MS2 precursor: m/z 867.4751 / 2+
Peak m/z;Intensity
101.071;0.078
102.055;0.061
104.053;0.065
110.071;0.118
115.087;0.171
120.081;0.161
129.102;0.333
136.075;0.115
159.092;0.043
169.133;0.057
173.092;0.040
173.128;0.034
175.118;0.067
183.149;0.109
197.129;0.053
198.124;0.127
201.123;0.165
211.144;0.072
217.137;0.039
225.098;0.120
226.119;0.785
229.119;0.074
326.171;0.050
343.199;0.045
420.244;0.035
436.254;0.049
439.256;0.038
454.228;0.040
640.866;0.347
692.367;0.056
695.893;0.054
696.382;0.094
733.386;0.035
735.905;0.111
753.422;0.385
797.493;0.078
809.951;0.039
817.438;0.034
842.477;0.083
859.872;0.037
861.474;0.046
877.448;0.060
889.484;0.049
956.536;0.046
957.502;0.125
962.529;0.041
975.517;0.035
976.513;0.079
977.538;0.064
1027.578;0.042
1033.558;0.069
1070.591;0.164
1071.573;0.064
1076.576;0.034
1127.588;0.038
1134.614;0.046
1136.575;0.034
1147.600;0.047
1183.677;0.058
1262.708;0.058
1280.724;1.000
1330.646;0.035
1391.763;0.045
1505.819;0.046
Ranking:
* DLPQPILDFFKTATK, very strong
PTMs: none; Molecular formula: C82H128N18O23; Theoretical neutral mass: 1732.9400 Da; Mass error: -2.5 ppm; Species: Akkermansia muciniphila; Neutral mass: 1732.936 Da; Residues whose order the peaks leave open: F9-K11, T12-K15
What each peak is: 101.071 (imm(Q)), 120.081 (imm(F)), 129.102 (y1-H2O), 173.092 (int(TA)), 183.149 (int(LP-CO)), 198.124 (int(PQ-CO)), 201.123 (a2), 211.144 (int(LP)), 226.119 (int(PQ)), 229.119 (b2), 326.171 (b3), 420.244 (y4), 436.254 (int(LPQP)), 439.256 (int(PILD)), 454.228 (b4), 640.866 (y11++), 695.893 (y12-H2O++), 696.382 (y12-NH3++), 753.422 (y13++), 809.951 (y14++), 842.477 (y7), 957.502 (y8), 1070.591 (y9), 1183.677 (y10), 1262.708 (y11-H2O), 1280.724 (y11), 1391.763 (y12-NH3), 1505.819 (y13)

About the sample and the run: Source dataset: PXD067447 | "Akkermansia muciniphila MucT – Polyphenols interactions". The origin of the sample is Akkermansia muciniphila ATCC BAA-835. The sample: strain: MucT (ATCC BAA-835); material: cells; medium: basal medium; treatment: vehicle control; time: 21 h. Digestion enzyme: trypsin. Acquisition: HCD on Orbitrap Exploris 480.